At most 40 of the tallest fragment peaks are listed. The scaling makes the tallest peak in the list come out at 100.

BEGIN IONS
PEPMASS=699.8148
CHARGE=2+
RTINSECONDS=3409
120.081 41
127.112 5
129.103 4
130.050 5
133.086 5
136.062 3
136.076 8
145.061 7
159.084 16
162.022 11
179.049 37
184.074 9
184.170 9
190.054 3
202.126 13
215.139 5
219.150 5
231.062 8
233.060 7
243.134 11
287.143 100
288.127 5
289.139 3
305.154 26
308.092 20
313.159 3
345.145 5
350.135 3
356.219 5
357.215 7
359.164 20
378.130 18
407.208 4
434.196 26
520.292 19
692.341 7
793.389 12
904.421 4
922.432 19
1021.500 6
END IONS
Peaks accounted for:
407.208	y3+
520.292	y4+
692.341	y6+
793.389	y7+
922.432	y8+
1021.500	y9+
231.062	b2+
378.130	b3+
904.421	y8-H2O+
350.135	a3+
120.081	F immonium
Best hit: DDFVETGDIRTM
ID confidence: 0.99
Alternative assignments: none
Modified residues: none | Formula: C58H91N15O23S | Calculated monoisotopic mass: 1397.6133 Da | Share of listed intensity explained: 27% | Taxon: Mus musculus | Neutral mass: 1397.615 Da

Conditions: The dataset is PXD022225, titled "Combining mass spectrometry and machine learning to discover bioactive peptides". Species: Mus musculus. Enzyme field: none; sample not digested. Peptides were fragmented with HCD.